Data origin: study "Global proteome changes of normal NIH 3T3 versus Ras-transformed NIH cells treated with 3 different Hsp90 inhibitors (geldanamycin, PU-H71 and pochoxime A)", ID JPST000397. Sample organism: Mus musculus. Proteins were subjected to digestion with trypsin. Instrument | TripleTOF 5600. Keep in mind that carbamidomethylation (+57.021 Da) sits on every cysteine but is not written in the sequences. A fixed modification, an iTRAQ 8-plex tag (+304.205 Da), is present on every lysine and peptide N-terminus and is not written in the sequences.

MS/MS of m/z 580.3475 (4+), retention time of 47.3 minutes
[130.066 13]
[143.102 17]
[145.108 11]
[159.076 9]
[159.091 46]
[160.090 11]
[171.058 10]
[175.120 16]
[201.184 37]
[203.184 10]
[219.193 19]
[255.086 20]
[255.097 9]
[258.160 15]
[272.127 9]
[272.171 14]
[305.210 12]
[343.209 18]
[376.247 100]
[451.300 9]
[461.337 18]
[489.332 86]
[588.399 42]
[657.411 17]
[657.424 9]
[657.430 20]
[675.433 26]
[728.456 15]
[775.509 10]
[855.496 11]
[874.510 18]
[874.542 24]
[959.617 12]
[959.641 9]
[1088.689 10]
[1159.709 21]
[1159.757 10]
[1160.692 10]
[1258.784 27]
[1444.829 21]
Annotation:
376.247  b1
489.332  b2
159.091  immonium W
588.399  b3
1258.784  y9
675.433  b4
874.542  b6
1444.829  y10
1159.709  y8
343.209  y3
461.337  a2
175.120  y1
728.456  b5-H2O
272.171  y2
775.509  y4
1088.689  y7
959.641  y6
159.076  int. SA
657.424  b4-H2O
Possible sequences: {"ALVSAQWVAEALKAPR": "99%"}
Modifications: only the fixed ones | Elemental formula: C92[13C]14H176N28[15N]2O27 | Calculated mass: 2317.3732 Da | Matched intensity: 64% | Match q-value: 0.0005 | Protein match: 3-mercaptopyruvate sulfurtransferase (Mpst, Q99J99) | Protein's organism: Mus musculus | Residues whose order the peaks leave open: A5-Q6, A11-L12